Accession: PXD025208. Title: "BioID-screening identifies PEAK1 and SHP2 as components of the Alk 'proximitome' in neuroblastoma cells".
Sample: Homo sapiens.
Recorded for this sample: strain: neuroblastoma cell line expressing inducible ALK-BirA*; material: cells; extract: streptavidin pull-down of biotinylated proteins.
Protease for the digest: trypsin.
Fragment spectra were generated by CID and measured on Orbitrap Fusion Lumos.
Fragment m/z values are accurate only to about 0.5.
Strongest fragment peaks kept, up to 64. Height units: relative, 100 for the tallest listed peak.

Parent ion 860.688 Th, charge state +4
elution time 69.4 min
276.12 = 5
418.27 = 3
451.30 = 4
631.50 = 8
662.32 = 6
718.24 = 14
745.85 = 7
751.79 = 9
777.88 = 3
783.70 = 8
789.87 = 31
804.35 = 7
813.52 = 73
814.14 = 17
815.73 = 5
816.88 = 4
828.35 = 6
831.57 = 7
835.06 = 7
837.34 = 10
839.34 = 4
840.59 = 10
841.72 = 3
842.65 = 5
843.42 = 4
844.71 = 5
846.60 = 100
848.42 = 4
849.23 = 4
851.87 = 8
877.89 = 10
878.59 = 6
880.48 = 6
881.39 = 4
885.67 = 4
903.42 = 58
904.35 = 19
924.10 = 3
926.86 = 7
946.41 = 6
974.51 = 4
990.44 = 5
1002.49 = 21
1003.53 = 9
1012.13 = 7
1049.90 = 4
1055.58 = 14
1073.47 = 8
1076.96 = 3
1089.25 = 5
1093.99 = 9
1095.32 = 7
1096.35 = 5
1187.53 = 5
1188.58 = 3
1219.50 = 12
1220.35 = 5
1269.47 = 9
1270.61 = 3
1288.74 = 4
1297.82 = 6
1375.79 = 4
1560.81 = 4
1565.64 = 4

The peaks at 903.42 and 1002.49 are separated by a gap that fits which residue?
gap=99.07; residue=valine (V); residue mass=99.07

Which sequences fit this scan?
(+304.21)-FEALDIEK(+304.21)AEHMETNAVGPSPSSDTR - confident

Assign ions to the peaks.
276.12: y2, 662.32: y6, 718.24: b13+++, 751.79: b14+++, 789.87: b15+++, 813.52: b9++ or b16+++, 828.35: y8-H2O, 840.59: b17-H2O+++, 846.60: y8 or b17+++, 877.89: b10++, 880.48: b5, 881.39: b5 isotope, 903.42: y9, 904.35: y9 isotope, 1002.49: y10, 1003.53: y10 isotope, 1012.13: b12++, 1055.58: y11-H2O or b24+++, 1073.47: y11, 1187.53: y12, 1188.58: y12 isotope, 1219.50: b16++, 1269.47: b17++, 1297.82: b18++

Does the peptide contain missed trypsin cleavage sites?
n = 1; after K8.

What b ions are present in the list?
b5, b10, b12, b13, b14, b15, b16, b17 and b18.